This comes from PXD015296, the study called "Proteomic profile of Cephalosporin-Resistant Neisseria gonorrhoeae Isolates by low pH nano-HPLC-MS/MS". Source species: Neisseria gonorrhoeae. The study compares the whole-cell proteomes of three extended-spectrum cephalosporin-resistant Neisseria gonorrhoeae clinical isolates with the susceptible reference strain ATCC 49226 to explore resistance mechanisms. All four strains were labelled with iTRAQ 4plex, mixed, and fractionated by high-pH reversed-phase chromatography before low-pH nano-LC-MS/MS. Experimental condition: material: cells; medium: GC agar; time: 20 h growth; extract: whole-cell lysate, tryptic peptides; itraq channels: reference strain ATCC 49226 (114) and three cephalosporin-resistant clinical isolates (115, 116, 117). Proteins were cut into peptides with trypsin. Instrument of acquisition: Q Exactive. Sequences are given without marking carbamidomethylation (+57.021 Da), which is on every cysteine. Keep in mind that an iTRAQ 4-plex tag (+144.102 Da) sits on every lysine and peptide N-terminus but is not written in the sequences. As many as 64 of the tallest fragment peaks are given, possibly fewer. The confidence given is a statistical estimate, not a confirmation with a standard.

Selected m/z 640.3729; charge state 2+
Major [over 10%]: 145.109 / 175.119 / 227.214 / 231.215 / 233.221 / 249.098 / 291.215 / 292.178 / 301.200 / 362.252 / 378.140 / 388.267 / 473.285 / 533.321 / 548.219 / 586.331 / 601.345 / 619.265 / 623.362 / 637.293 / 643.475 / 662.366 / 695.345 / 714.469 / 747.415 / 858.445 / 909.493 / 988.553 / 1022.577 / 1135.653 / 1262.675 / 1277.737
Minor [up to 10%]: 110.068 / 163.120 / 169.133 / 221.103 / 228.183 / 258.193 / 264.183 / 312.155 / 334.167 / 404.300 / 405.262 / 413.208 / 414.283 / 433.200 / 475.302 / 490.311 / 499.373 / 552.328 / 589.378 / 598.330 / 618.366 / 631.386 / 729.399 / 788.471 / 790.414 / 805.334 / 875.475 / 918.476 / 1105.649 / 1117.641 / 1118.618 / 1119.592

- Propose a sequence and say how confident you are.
  FLQEQQAK (highly likely, 90%)

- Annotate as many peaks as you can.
  145.11: tag ion; 264.18: a1; 291.22: y1; 292.18: b1; 362.25: y2; 405.26: b2; 473.29: y3-17; 490.31: y3; 533.32: b3; 601.35: y4-17; 618.37: y4; 662.37: b4; 729.40: y5-18; 747.42: y5; 790.41: b5; 858.45: y6-17; 875.48: y6; 918.48: b6; 988.55: y7

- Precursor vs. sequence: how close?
  Calculated m/z: 640.3661; error: +10.7 ppm.

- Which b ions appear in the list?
  b1, b2, b3, b4, b5 and b6.

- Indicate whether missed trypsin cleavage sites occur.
  No missed sites.